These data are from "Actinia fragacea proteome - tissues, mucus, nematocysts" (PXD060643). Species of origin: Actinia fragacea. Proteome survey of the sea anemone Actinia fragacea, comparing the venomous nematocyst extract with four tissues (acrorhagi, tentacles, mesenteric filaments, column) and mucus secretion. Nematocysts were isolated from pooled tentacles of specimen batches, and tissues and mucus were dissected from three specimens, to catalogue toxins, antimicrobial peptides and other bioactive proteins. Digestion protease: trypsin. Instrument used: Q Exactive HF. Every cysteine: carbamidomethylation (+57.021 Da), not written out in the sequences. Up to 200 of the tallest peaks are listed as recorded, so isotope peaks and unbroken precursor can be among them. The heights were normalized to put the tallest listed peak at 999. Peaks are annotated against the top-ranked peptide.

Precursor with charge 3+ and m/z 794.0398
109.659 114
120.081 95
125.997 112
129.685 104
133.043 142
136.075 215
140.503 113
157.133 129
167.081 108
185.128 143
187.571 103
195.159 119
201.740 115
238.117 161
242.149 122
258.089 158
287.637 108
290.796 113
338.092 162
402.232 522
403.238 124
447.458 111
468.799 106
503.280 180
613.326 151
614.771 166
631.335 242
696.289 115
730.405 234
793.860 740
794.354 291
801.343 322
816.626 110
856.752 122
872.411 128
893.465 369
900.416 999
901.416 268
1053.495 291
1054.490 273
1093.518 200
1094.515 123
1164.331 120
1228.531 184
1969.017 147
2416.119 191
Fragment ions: 133.043 = imm. C(cam) | 136.075 = imm. Y | 258.089 = int. PC | 402.232 = y4 | 403.238 = y4 M+1 | 503.280 = y5 | 613.326 = y6-H2O | 614.771 = b11^2 | 631.335 = y6 | 730.405 = y7 | 801.343 = b7 | 893.465 = y8 | 900.416 = b8 | 901.416 = b8 M+1 | 1053.495 = y9 | 1054.490 = y9 M+1 | 1228.531 = b11
Call: SGLYNHEVPCAVCYVQTPSAK
Reliability: 90%
Calculated mass: 2379.0988 Da; Precursor mass error: -0.5 ppm; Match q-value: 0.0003; Neutral mass: 2379.098 Da; Stretches of unproven order: S1-E7, P9-A11, P18-K21